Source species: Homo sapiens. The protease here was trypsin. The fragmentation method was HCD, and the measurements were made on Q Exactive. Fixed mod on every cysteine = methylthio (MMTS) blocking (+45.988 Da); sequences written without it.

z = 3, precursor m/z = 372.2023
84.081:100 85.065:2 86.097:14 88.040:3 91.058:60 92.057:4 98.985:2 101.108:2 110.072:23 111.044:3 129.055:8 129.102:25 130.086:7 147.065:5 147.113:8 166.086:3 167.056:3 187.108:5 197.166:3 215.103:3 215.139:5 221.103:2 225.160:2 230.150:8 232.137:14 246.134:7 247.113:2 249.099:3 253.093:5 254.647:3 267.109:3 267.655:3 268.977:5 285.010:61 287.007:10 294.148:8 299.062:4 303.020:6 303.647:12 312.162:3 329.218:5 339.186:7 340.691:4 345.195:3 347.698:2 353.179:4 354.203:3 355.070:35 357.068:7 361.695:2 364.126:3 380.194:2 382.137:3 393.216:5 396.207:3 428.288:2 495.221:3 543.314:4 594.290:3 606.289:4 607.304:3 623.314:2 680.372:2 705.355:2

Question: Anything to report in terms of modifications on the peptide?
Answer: Yes, the peptide has oxidation on M8.

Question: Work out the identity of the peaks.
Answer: 147.113 = y1; 294.148 = y2; 393.216 = y3; 254.647 = b4 2+; 623.314 = b5; 312.162 = b5 2+; 361.695 = b6 2+; 129.102 = y1-H2O; 130.086 = y1-NH3; 230.150 = y2-CH4SO; 329.218 = y3-CH4SO; 428.288 = y4-CH4SO; 543.314 = y5-CH4SO; 680.372 = y6-CH4SO; 225.160 = b2-NH3; 354.203 = b3-NH3; 246.134 = b4-NH3 2+; 606.289 = b5-NH3; 303.647 = b5-NH3 2+; 705.355 = b6-NH3; 353.179 = b6-NH3 2+; 101.108 = a1; 364.126 = int EHD-H2O; 380.194 = int IEH; 382.137 = int EHD; 495.221 = int IEHD; 84.081 = immonium K-NH3; 86.097 = immonium L/I; 88.040 = immonium D; 110.072 = immonium H

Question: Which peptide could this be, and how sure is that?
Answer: KIEHDVVM[Oxidation]K
Reliability: 0.99
Other possibilities: none found

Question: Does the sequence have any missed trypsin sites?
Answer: The chain stayed uncut after K1, which makes 1.

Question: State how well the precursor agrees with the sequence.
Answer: We calculate m/z 372.2024, so the error is -0.1 ppm.

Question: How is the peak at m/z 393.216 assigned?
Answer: Assignment for m/z 393.216: y3, i.e. the last 3 residues (VMK), charge 1+.